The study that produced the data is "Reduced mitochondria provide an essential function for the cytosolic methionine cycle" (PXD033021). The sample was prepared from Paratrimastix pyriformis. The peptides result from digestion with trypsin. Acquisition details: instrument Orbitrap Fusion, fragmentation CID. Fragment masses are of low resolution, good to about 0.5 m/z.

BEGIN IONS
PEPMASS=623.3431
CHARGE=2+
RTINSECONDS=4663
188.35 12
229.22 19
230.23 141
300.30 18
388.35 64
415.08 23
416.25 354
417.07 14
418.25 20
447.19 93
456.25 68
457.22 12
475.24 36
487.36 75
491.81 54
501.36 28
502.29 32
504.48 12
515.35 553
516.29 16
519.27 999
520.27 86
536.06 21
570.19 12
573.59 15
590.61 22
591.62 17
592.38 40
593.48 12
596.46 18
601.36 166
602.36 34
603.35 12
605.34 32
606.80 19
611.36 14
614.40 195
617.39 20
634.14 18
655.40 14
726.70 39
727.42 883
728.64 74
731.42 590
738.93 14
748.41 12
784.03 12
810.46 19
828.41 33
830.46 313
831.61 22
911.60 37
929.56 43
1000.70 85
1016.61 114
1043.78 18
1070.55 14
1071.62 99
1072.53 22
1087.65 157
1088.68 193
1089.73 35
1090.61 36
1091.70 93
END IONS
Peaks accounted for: 519.27 -> y_5, 731.42 -> y_7 +PD, 830.46 -> y_8 +V, 416.25 -> b_1 +[+229.1629]-W, 515.35 -> b_2 +V, 727.42 -> b_4 +PD, 828.41 -> b_5 +T, 929.56 -> b_6 +T, 1000.70 -> b_7 +A, 1071.62 -> b_8 +A, 501.36 -> y_5-H2O, 502.29 -> y_5-NH3, 911.60 -> b_6-H2O, 388.35 -> a_1, 487.36 -> a_2, 614.40 -> precursor-H2O^2, 417.07 -> b_1 iso1, 516.29 -> b_2 iso1, 520.27 -> y_5 iso1, 831.61 -> y_8 iso1, 1072.53 -> b_8 iso1
Sequence: [+229.1629]-WVPDTTAAR 99%
Mods: a TMT 6/10/11-plex tag on the N-terminus; Molecular formula: C53[13C]4H89N14[15N]O16; Monoisotopic mass: 1244.6716 Da; Precursor error: +0.0 ppm; Explained intensity: 71%; Backbone bonds with an ion: 7 of 8; Source protein: O-Glycosyl hydrolase family 30 (PAPYR_7898, A0ABQ8UEG7); Residues: 43-51; Protein's organism: Paratrimastix pyriformis; Neutral mass: 1244.672 Da; Order not fixed by the main ion series: P3-D4